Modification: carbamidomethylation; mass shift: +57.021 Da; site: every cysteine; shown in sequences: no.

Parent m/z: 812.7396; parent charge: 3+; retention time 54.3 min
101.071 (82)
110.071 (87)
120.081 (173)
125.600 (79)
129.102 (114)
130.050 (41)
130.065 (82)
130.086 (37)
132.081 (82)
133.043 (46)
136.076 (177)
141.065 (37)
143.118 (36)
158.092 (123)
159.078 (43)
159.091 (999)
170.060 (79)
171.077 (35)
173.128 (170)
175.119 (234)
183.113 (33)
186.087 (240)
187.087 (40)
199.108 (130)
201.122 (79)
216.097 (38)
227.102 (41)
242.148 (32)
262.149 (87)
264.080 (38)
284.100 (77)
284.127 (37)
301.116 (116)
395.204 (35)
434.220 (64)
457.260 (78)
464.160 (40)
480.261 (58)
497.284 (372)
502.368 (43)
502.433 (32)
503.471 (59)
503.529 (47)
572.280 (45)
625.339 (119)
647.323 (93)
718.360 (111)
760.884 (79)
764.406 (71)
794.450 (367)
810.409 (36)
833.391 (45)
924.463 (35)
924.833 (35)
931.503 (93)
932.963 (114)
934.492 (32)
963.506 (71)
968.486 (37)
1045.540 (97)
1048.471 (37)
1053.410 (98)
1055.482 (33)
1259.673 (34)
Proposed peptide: SLWNAGTSVTCTLNHPSLPPQR
Reliability: high, 99%
Modifications: only the fixed ones
Monoisotopic mass: 2435.2016 Da
Error: -1.9 ppm
Matched intensity: 57%
Cleavages seen: 11 of 21
Precursor neutral mass: 2435.197 Da
Residues whose order the peaks leave open: S1-L2, W3-N4, G6-S8, T10-C11, T12-L13, P16-L18, P19-Q21
Peaks accounted for: 175.119 -> y1+, 497.284 -> y4+, 794.450 -> y7+, 931.503 -> y8+, 1045.540 -> y9+, 1259.673 -> y11+, 760.884 -> y13++, 810.409 -> y14++, 932.963 -> y17++, 968.486 -> y18++, 201.122 -> b2+, 572.280 -> b5+, 158.092 -> y1-NH3+, 480.261 -> y4-NH3+, 457.260 -> y8-H2O++, 924.463 -> y17-NH3++, 183.113 -> b2-H2O+, 173.128 -> a2+, 186.087 -> internal-NA, 101.071 -> imm(Q), 110.071 -> imm(H), 133.043 -> imm(C(cam)), 159.091 -> imm(W)

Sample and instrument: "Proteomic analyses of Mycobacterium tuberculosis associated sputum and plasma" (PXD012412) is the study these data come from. Species listed for the study: Mycobacterium tuberculosis and Homo sapiens. Experimental condition: extract: FASP tryptic digest. Peptides were generated by digestion with trypsin. The mass spectrometer used was Q Exactive, with HCD as the fragmentation method.